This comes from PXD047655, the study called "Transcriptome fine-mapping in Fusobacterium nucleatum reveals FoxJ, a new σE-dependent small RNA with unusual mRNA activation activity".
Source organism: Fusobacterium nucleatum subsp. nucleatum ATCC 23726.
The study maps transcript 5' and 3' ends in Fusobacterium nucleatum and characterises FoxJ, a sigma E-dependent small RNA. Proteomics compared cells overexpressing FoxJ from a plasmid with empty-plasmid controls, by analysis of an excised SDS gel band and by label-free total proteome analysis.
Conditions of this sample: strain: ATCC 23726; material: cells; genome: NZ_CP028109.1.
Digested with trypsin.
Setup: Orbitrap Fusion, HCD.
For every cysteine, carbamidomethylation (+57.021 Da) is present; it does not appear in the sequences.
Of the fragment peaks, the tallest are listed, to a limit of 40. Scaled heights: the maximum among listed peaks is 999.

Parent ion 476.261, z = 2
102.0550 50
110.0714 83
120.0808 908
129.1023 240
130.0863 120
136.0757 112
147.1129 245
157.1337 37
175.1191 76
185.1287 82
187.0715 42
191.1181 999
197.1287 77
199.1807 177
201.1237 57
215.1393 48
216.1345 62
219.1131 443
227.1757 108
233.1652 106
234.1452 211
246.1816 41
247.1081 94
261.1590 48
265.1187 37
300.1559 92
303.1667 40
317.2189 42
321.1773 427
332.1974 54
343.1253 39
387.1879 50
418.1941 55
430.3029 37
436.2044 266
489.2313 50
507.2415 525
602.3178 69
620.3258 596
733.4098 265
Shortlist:
1. AFILADSSK (confident)
Mods: none; Elemental formula: C43H70N10O14; Calculated monoisotopic mass: 950.5073 Da; Matched intensity: 89%; Bond coverage: 7 of 8; Taxon: Fusobacterium nucleatum; Precursor neutral mass: 950.507 Da
Fragment matches: y1 +K = 147.11 | y2 +S = 234.15 | y3 +S = 321.18 | y4 +D = 436.20 | y5 +A = 507.24 | y6 +L = 620.33 | y7 +I = 733.41 | b2 +AF = 219.11 | b3 +I = 332.20 | y1-H2O = 129.10 | y1-NH3 = 130.09 | y2-H2O = 216.13 | y3-H2O = 303.17 | y4-H2O = 418.19 | y5-H2O = 489.23 | y6-H2O = 602.32 | a2 = 191.12 | internal LA-CO = 157.13 | internal LA = 185.13 | internal AD = 187.07 | internal IL-CO = 199.18 | internal IL = 227.18 | internal FI-CO = 233.17 | internal FI = 261.16 | internal LAD = 300.16 | internal LADS = 387.19 | Imm-F = 120.08